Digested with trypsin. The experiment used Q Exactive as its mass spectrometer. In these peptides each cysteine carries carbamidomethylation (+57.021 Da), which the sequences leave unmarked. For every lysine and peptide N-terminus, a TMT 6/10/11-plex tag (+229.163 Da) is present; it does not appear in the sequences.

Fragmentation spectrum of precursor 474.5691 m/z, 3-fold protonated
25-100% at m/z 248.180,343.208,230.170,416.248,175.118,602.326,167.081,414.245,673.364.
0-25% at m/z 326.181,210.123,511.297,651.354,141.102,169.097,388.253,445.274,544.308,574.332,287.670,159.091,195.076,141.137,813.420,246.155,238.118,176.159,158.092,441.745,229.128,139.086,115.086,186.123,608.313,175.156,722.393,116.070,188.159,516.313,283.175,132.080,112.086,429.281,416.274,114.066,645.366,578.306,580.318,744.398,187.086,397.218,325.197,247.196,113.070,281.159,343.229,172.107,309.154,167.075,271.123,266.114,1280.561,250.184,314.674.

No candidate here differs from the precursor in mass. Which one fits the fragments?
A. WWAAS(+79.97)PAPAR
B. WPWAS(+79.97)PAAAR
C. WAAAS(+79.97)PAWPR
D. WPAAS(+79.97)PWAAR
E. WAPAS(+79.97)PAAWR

A

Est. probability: 99%
Identified fragments: y1 +R (175.118), y2 +A (246.155), y3 +P (343.208), y3^2 (172.107), y4 +A (414.245), y5 +P (511.297), b1 +W (416.248), b2 +W (602.326), b3 +A (673.364), b4 +A (744.398), y1-17 (158.092), y2-17 (229.128), y3-18 (325.197), y3-17 (326.181), y4-17 (397.218), y6-98 (580.318), y7-98 (651.354), y8-98 (722.393), b5-98 (813.420), a1 (388.253), a2 (574.332), a3 (645.366), int PA-28 (141.102), int PA (169.097), R-17 immonium (112.086), W immonium (159.091), whole tag (230.170)